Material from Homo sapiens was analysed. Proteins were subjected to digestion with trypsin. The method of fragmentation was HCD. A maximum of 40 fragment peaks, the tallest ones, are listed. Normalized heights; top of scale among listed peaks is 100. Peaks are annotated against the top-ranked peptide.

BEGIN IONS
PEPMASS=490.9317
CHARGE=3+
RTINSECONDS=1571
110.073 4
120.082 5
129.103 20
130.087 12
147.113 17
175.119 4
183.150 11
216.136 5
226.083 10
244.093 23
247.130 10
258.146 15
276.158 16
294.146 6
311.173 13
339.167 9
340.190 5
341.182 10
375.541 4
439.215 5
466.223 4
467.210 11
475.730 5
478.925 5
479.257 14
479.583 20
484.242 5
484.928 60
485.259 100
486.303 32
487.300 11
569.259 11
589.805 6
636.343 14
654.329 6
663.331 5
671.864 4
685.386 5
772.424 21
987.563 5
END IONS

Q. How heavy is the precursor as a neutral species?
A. First m/z − 1.00728, then × 3: 1469.773 Da.

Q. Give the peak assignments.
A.
| m/z | ion |
|---|---|
| 147.113 | y1+ |
| 276.158 | y2+ |
| 685.386 | y6+ |
| 772.424 | y7+ |
| 375.541 | y10+++ |
| 636.343 | y11++ |
| 671.864 | y12++ |
| 129.103 | y1-H2O+ |
| 130.087 | y1-NH3+ |
| 258.146 | y2-H2O+ |
| 466.223 | b4-H2O+ |
| 467.210 | b4-NH3+ |
| 341.182 | b6-H2O++ |
| 484.242 | b9-H2O++ |
| 589.805 | b11-NH3++ |
| 654.329 | b12-NH3++ |
| 484.928 | prec-H2O+++ |
| 485.259 | prec-NH3+++ |
| 216.136 | internal-SK |
| 340.190 | internal-PIE |
| 110.073 | immonium H |
| 120.082 | immonium F |

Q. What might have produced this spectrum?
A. QAFHSKSAQPIEK - confident, 99%